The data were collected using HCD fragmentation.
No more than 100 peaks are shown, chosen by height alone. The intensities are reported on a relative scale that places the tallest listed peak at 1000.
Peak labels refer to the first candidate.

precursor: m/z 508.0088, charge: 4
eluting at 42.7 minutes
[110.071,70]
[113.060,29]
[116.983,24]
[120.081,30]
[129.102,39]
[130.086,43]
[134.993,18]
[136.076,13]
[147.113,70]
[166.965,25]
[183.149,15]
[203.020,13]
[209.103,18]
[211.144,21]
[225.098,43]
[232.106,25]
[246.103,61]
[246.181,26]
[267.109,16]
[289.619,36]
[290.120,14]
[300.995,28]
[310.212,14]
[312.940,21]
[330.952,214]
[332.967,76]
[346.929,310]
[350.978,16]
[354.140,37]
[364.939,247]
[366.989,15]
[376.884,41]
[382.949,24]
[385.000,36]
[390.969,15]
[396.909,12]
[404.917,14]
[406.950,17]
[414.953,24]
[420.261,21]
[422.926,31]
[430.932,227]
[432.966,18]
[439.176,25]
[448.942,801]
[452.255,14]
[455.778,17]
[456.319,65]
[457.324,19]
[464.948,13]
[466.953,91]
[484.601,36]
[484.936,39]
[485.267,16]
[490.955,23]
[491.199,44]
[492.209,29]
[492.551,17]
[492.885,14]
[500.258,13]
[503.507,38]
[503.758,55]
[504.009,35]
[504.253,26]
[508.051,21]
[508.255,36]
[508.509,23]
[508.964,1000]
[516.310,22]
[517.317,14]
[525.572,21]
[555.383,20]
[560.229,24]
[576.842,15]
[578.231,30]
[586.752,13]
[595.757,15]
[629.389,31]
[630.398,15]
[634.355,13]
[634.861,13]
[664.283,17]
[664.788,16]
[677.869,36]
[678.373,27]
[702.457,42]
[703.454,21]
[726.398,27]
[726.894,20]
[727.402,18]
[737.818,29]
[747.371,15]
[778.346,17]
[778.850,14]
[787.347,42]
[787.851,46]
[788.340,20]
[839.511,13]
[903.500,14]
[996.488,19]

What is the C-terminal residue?
The residue is lysine (K).

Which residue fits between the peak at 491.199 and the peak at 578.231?
The spacing of 87.032 matches serine (S), whose residue mass is 87.032.

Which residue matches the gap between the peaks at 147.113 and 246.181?
The distance between the peaks is 99.068, which fits the residue mass of valine (V), 99.068.

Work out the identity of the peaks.
imm(H) 110.071; imm(F) 120.081; y1-H2O+ 129.102; y1-NH3+ 130.086; y1+ 147.113; b2+ 225.098; b4++ 246.103; y2+ 246.181; b5++ 289.619; b5++ isotope 290.120; internal VPL 310.212; b3+ 354.140; y7++ 420.261; b8++ 439.176; y12+++ 452.255; y8++ 455.778; y4+ 456.319; y4+ isotope 457.324; y13+++ 484.601; y13+++ isotope 484.936; y13+++ 2nd isotope 485.267; b4+ 491.199; b13+++ 492.209; parent-H2O++++ 503.507; parent-NH3++++ 503.758; parent-NH3++++ isotope 504.009; y5+ 555.383; y10++ 576.842; b5+ 578.231; b11-H2O++ 586.752; b11++ 595.757; y11++ 634.355; y11++ isotope 634.861; b12++ 664.283; b12++ isotope 664.788; y12++ 677.869; y12++ isotope 678.373; y6+ 702.457; y6+ isotope 703.454; y13++ 726.398; y13++ isotope 726.894; y13++ 2nd isotope 727.402; b13++ 737.818; b14-H2O++ 778.346; b14-H2O++ isotope 778.850; b14++ 787.347; b14++ isotope 787.851; y7+ 839.511

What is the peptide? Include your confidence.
{"SHEHSPSDLEAHFVPLVK": "99%"}

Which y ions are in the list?
y1, y2, y4, y5, y6, y7, y8, y10, y11, y12 and y13.

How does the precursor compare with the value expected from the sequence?
The m/z should be 508.0089 in theory, so the error is -0.2 ppm.

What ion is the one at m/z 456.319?
m/z 456.319 represents y4+, namely the last 4 residues (PLVK), charge 1+.